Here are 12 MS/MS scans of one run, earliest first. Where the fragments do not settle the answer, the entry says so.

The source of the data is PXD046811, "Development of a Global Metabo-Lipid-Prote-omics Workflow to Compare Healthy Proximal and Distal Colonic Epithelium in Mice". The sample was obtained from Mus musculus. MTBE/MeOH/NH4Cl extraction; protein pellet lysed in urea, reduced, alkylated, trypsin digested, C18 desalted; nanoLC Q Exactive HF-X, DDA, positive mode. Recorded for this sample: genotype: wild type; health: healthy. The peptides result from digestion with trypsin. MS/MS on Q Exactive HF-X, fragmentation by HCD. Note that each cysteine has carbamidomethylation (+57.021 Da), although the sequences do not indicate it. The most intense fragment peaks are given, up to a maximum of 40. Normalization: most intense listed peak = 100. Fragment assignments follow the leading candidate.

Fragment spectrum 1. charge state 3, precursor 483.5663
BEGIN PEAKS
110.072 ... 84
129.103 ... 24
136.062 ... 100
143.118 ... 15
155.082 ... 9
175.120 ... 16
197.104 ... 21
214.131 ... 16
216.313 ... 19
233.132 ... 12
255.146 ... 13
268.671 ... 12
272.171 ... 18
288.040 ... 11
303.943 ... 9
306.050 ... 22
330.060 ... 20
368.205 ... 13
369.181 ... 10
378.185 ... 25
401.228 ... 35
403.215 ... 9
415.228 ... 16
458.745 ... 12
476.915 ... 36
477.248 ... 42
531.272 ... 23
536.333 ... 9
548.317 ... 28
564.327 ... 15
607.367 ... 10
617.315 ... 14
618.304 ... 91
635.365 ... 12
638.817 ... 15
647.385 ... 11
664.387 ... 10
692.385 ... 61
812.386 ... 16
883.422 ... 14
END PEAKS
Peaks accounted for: 175.12 [y1] | 548.32 [y5] | 647.39 [y6]
Plausible peptides:
1) PCSEDAAAVSASKR, 60%
2) something else, 40%
Apparently also in the isolation window: GRPGPVAGHSQMPR (3+, m/z 482.92): 214.13 [b2] | 272.17 [y2] | 368.21 [b4] | 403.22 [y3] | 531.27 [y4] | 564.33 [b6] | 618.30 [y5] | 635.37 [b7] | 692.39 [b8] | 812.39 [y7] | 883.42 [y8]

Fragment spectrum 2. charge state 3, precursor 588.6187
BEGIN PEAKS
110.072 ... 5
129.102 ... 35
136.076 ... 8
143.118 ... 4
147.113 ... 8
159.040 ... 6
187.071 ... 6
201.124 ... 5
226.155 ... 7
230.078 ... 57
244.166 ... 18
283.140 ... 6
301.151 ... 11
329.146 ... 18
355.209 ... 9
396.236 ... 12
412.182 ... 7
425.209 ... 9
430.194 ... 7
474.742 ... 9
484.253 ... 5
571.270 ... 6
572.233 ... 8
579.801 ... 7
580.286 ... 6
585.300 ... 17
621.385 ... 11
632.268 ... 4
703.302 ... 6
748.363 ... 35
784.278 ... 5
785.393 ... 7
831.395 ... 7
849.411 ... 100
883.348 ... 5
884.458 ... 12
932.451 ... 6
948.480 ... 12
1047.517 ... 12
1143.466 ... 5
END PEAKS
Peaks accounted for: 129.10 [y1-H2O] | 136.08 [imm(Y)] | 147.11 [y1] | 396.24 [b4] | 572.23 [y9^2] | 621.39 [b6] | 784.28 [y6] | 883.35 [y7] | 1143.47 [y9]
Plausible peptides:
1) RAPAPKPYVCMECGK, 90%

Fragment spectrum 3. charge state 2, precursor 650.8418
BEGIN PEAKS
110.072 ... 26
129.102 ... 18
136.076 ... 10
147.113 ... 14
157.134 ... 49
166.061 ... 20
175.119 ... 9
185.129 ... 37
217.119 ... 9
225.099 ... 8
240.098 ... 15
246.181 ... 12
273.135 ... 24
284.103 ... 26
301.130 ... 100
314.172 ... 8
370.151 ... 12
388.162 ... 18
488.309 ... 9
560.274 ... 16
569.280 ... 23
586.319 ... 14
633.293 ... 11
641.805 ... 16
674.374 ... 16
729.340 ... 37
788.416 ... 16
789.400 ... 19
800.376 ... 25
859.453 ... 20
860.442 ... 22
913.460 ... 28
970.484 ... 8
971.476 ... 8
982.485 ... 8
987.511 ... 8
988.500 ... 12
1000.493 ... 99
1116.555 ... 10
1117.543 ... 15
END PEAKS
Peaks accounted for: 129.10 [y1-H2O] | 147.11 [y1] | 157.13 [a2] | 185.13 [b2] | 246.18 [y2] | 314.17 [b3] | 488.31 [y4] | 674.37 [y6] | 788.42 [y7] | 859.45 [y8] | 970.48 [y9-NH3] | 987.51 [y9] | 1116.56 [y10]
Plausible peptides:
1) ALEQANGELEVK, 99%
Apparently also in the isolation window: YHSLAPMYYR (2+, m/z 650.81): 175.12 [y1] | 301.13 [b2] | 388.16 [b3] | 729.34 [y5] | 800.38 [b7] | 913.46 [y7] | 1000.49 [y8]

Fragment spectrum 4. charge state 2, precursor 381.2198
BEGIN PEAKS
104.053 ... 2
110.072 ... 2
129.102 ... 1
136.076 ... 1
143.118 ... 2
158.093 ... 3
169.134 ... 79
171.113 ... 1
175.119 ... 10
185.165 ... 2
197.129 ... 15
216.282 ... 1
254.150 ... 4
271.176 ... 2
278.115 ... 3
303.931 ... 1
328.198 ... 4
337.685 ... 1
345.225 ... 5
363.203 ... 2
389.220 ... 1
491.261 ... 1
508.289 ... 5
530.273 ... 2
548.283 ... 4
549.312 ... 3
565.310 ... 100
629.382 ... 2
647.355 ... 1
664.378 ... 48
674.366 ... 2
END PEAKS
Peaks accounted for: 136.08 [imm(Y)] | 143.12 [int(GI-CO)] | 158.09 [y1-NH3] | 169.13 [a2] | 171.11 [int(GI)] | 175.12 [y1] | 197.13 [b2] | 254.15 [b3] | 271.18 [y2-NH3] | 278.12 [int(GYG)] | 328.20 [y3-NH3] | 345.23 [y3] | 491.26 [y4-NH3] | 508.29 [y4] | 548.28 [y5-NH3] | 565.31 [y5]
Plausible peptides:
1) VPGYGIR, 70%
2) something else, 30%

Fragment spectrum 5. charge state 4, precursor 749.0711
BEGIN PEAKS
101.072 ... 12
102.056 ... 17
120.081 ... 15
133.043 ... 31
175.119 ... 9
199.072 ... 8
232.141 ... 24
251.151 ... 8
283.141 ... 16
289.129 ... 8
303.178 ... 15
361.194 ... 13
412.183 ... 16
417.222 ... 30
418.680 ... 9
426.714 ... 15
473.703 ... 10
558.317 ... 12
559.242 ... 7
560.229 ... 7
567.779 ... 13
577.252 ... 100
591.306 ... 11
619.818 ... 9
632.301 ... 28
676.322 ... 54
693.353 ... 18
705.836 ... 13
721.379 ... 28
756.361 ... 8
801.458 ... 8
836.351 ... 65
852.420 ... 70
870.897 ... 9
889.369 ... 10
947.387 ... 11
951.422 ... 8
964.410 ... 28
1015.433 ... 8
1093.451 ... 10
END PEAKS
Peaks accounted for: 101.07 [imm(Q)] | 102.06 [imm(E)] | 120.08 [imm(F)] | 133.04 [imm(C(cam))] | 175.12 [y1] | 232.14 [y2] | 251.15 [b2] | 283.14 [int(PGQ)] | 289.13 [y5^2] | 303.18 [y3] | 361.19 [b6^2] | 412.18 [int(PGQE)] | 417.22 [y4] | 418.68 [y7^2] | 426.71 [b7^2] | 558.32 [b5] | 560.23 [y5-NH3] | 567.78 [b10^2] | 577.25 [y5] | 632.30 [b11^2] | 676.32 [y6] | 705.84 [b12^2] | 721.38 [b6] | 756.36 [b13^2] | 836.35 [y7] | 852.42 [b7] | 870.90 [b15^2] | 947.39 [y8-NH3] | 964.41 [y8] | 1015.43 [b17^2] | 1093.45 [y9]
Plausible peptides:
1) LHGHLYMPGQEFTNDCEQCVCNAGR, 99%

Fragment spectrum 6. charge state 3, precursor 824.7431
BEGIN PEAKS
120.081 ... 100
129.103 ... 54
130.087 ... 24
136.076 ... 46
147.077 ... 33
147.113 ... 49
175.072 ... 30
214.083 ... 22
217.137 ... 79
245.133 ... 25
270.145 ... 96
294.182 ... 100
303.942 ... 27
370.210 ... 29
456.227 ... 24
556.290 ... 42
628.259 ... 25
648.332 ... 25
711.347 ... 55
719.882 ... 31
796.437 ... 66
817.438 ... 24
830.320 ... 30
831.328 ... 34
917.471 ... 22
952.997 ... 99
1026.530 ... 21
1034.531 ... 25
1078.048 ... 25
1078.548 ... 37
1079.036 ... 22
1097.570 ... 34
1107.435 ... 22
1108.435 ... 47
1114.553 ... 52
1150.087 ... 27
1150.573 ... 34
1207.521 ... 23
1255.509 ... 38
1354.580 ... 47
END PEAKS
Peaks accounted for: 120.08 [imm(F)] | 129.10 [y1-H2O] | 130.09 [y1-NH3] | 136.08 [imm(Y)] | 147.11 [y1] | 217.14 [a2] | 245.13 [b2] | 1079.04 [y20^2] | 1114.55 [y21^2]
Plausible peptides:
1) MIAGANFYIVGRDPAGMPHPETK, 60%
2) something else, 40%

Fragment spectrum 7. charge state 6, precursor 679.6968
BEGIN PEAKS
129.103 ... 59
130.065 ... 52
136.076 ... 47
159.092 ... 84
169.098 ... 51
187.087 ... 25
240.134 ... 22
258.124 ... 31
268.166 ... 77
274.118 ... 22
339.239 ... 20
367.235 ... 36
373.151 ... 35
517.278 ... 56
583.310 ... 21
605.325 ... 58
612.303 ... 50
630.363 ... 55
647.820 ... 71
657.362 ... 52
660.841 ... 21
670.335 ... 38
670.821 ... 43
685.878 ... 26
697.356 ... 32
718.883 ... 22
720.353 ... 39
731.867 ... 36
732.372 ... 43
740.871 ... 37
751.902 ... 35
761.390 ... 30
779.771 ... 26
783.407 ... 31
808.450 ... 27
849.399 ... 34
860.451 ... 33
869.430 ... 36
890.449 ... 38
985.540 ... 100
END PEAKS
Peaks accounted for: 129.10 [y1-H2O] | 136.08 [imm(Y)] | 159.09 [imm(W)] | 169.10 [int(AP)] | 240.13 [int(APA)] | 258.12 [int(WA)] | 268.17 [int(PAV)] | 274.12 [int(SW)] | 367.24 [int(PAVV)] | 583.31 [int(PGSLID)] | 612.30 [b11^2] | 630.36 [y11^2] | 647.82 [b12^2] | 657.36 [y18^3] | 685.88 [y12-NH3^2] | 697.36 [b13^2] | 731.87 [b14-H2O^2] | 732.37 [b14-H2O^2 M+1] | 740.87 [b14^2] | 751.90 [y13^2] | 808.45 [y14^2] | 869.43 [b16^2] | 985.54 [y18^2]
Plausible peptides:
1) KINNAHTIGCNAVSWAPAVVPGSLIDQPSGQKPNYIKK, 60%
2) something else, 40%

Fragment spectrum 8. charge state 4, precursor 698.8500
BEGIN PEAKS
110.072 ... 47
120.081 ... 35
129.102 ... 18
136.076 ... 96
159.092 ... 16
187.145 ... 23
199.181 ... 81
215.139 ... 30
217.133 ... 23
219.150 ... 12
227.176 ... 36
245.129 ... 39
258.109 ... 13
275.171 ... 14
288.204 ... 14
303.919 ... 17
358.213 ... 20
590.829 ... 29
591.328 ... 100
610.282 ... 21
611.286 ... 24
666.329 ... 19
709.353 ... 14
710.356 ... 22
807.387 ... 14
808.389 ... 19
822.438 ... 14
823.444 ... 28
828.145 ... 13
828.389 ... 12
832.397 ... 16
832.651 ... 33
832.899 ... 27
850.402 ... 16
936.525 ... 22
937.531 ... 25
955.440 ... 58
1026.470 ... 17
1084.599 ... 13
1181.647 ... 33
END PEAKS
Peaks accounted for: 110.07 [imm(H)] | 120.08 [imm(F)] | 129.10 [y1-H2O] | 136.08 [imm(Y)] | 199.18 [a2] | 227.18 [b2] | 955.44 [y8] | 1026.47 [y9]
Plausible peptides:
1) LLEQFVCAHTGIIFHAPYTGVCMK, 60%
2) something else, 40%

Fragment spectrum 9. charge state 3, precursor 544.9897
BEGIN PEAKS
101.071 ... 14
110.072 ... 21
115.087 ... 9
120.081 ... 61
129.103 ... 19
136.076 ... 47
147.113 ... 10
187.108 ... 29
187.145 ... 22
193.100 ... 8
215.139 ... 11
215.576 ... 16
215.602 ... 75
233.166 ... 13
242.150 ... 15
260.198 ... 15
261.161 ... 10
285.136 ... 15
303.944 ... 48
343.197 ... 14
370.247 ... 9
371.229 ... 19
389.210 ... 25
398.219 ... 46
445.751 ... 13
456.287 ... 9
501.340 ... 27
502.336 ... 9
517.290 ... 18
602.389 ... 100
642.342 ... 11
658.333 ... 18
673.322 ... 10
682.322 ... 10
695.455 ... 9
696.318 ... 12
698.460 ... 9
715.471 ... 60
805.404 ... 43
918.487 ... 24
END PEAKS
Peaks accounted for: 101.07 [imm(Q)] | 110.07 [imm(H)] | 120.08 [imm(F)] | 129.10 [y1-H2O] | 136.08 [imm(Y)] | 147.11 [y1] | 187.15 [int(LT-CO)] | 215.14 [int(LT)] | 233.17 [a2] | 242.15 [int(LQ)] | 260.20 [y2] | 261.16 [b2] | 285.14 [int(HF)] | 343.20 [int(TLQ)] | 370.25 [y3-H2O] | 371.23 [y3-NH3] | 398.22 [b3] | 501.34 [y4] | 602.39 [y5] | 642.34 [b5] | 715.47 [y6] | 805.40 [b6] | 918.49 [b7]
Plausible peptides:
1) FLHFPYLLTLQLK, 99%

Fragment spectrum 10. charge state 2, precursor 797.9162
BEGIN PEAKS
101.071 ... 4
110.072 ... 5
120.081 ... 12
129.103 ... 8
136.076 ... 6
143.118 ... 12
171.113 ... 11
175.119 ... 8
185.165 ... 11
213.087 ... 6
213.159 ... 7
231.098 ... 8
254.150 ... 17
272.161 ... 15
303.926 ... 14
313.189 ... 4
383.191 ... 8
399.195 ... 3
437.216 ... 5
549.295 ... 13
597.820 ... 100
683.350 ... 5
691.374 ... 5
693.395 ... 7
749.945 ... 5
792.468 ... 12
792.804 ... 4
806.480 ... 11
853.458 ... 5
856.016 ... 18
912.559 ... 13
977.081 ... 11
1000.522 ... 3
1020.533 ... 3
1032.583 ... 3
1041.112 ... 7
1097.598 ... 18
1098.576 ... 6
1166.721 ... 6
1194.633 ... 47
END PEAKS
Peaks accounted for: 120.08 [imm(F)] | 143.12 [a2] | 171.11 [b2] | 175.12 [y1] | 213.09 [int(TE-H2O)] | 231.10 [int(TE)] | 254.15 [b3-H2O] | 272.16 [b3] | 383.19 [b4-H2O] | 437.22 [y3] | 549.30 [y9^2] | 597.82 [y10^2] | 683.35 [y5] | 853.46 [y7] | 1000.52 [y8] | 1194.63 [y10]
Plausible peptides:
1) GITEPPFGIFVFDR, 99%

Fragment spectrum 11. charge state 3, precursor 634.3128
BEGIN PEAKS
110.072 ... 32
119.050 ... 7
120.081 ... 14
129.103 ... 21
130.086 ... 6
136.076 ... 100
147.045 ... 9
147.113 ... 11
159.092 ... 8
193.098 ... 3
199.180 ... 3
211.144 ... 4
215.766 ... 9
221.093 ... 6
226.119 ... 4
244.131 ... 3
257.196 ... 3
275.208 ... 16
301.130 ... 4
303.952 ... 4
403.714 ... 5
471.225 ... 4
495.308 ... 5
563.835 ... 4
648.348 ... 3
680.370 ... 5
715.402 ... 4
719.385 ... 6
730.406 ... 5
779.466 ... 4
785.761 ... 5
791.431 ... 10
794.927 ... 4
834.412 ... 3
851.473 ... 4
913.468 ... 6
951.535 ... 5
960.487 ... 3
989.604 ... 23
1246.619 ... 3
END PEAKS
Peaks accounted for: 120.08 [imm(F)] | 136.08 [imm(Y)] | 159.09 [imm(W)] | 193.10 [a2] | 221.09 [b2] | 648.35 [y5] | 719.39 [y6]
Plausible peptides:
1) YGQCWVFAAVACTVLR, 60%
2) something else, 40%

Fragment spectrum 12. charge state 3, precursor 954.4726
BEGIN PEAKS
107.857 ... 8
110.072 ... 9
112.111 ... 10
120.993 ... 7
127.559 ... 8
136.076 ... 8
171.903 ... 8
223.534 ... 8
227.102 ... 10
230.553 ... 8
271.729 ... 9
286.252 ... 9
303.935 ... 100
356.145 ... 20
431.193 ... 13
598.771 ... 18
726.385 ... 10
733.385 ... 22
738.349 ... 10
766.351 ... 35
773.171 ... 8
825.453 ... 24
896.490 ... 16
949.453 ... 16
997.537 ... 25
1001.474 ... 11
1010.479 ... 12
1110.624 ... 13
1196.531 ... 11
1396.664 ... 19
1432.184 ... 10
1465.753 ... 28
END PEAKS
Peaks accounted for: 110.07 [imm(H)] | 227.10 [int(PE)] | 356.15 [int(PEE)] | 431.19 [int(PFAD)] | 598.77 [b11^2] | 726.39 [y6] | 733.39 [y13^2] | 738.35 [b14-H2O^2] | 766.35 [b7] | 825.45 [y7] | 896.49 [y8] | 997.54 [y9] | 1010.48 [b9] | 1110.62 [y10] | 1196.53 [b11] | 1396.66 [b13] | 1465.75 [y13]
Plausible peptides:
1) THPSQSQPFADLSPEELTAVMSFLTK, 90%